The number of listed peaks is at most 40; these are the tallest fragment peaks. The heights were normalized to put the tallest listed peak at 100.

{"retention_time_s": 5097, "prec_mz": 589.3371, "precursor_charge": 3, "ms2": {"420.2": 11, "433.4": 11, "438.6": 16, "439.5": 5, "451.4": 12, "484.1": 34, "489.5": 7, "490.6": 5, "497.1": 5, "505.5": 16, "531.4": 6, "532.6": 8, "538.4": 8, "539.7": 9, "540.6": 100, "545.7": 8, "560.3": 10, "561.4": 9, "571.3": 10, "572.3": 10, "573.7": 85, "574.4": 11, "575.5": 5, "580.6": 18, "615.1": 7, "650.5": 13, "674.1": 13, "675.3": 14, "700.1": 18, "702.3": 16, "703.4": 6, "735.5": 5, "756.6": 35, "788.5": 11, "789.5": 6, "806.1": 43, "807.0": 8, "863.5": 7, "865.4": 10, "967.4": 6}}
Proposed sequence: [+304.2071]-DPANYILHAVLVH
Match confidence: 99%
Modifications: a TMTpro tag on the N-terminus; Chemical formula: C76[13C]7H129N19[15N]2O21; Calculated monoisotopic mass: 1764.9847 Da; Bond coverage: 10 of 12; Species: Homo sapiens; Observed mass: 1764.989 Da; Specificity: one end was not made by the enzyme; Order not shown by the fragments: P2-N4
Peak identities: 420.2 b1 | 433.4 b5++ | 451.4 y8++ | 538.4 y5 | 560.3 a3 | 615.1 b8++ | 650.5 b9++ | 674.1 y12++ | 675.3 y6 | 700.1 b10++ | 702.3 b4 | 703.4 b4 iso1 | 756.6 b11++ | 788.5 y7 | 789.5 y7 iso1 | 806.1 b12++ | 865.4 b5

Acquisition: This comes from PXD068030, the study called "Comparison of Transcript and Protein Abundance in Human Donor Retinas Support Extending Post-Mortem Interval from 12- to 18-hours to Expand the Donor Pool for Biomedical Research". The biological material was derived from Homo sapiens. The digest was prepared with trypsin. Instrument and fragmentation method: Orbitrap Eclipse, CID. Expect fragment mass errors of up to 0.5 m/z.